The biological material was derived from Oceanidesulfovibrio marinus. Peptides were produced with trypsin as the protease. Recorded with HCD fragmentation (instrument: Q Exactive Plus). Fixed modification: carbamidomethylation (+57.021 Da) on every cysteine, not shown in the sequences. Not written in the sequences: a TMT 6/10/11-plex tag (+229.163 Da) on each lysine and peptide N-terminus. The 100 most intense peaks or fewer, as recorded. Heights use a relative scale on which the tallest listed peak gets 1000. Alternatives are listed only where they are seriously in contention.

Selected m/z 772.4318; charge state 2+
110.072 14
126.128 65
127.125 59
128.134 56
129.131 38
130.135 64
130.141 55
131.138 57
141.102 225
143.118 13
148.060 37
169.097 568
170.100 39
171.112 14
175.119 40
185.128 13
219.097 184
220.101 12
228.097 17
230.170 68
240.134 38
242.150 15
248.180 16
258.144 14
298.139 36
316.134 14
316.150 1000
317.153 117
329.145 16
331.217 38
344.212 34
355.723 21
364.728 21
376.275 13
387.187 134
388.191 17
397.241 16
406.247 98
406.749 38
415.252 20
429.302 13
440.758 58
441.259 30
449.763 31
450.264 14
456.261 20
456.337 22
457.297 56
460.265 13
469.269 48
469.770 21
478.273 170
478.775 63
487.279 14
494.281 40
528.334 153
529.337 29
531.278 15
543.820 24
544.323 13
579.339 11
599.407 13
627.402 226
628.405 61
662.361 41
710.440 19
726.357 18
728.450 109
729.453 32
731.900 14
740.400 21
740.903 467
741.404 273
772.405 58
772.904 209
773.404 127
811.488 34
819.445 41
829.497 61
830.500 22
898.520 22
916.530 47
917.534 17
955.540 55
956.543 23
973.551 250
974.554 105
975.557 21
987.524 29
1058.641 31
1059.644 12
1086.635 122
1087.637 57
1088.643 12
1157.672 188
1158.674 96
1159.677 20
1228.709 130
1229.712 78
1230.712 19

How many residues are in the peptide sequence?
The peptide is 14 residues long.

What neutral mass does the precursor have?
1542.849 Da = 2 × (m/z − 1.00728).

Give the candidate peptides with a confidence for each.
1) NLAVTTSGIAAPAE	0.99

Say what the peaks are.
mz,ion
126.128,reporter
127.125,reporter
128.134,reporter
129.131,reporter
130.135,reporter
130.141,reporter
131.138,reporter
141.102,AP-CO internal
143.118,AV-CO internal
148.060,y1
169.097,AP internal
170.100,AP internal isotope
171.112,AV internal
185.128,LA internal
219.097,y2
220.101,y2 isotope
230.170,tag ion
240.134,AAP internal
242.150,GIA internal
258.144,SGI internal
298.139,y3-H2O
316.150,y3
317.153,y3 isotope
344.212,b1
387.187,y4
388.191,y4 isotope
429.302,a2
457.297,b2
528.334,b3
529.337,b3 isotope
599.407,a4
627.402,b4
628.405,b4 isotope
710.440,b5-H2O
728.450,b5
729.453,b5 isotope
811.488,b6-H2O
829.497,b6
830.500,b6 isotope
898.520,b7-H2O
916.530,b7
917.534,b7 isotope
955.540,b8-H2O
956.543,b8-H2O isotope
973.551,b8
974.554,b8 isotope
975.557,b8 2nd isotope
1058.641,a9
1059.644,a9 isotope
1086.635,b9
1087.637,b9 isotope
1088.643,b9 2nd isotope
1157.672,b10
1158.674,b10 isotope
1159.677,b10 2nd isotope
1228.709,b11
1229.712,b11 isotope
1230.712,b11 2nd isotope

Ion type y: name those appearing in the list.
y1, y2, y3 and y4.

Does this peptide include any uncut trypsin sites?
It has none.

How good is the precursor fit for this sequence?
The theoretical value, m/z 772.4301, yields a relative error of +2.2 ppm.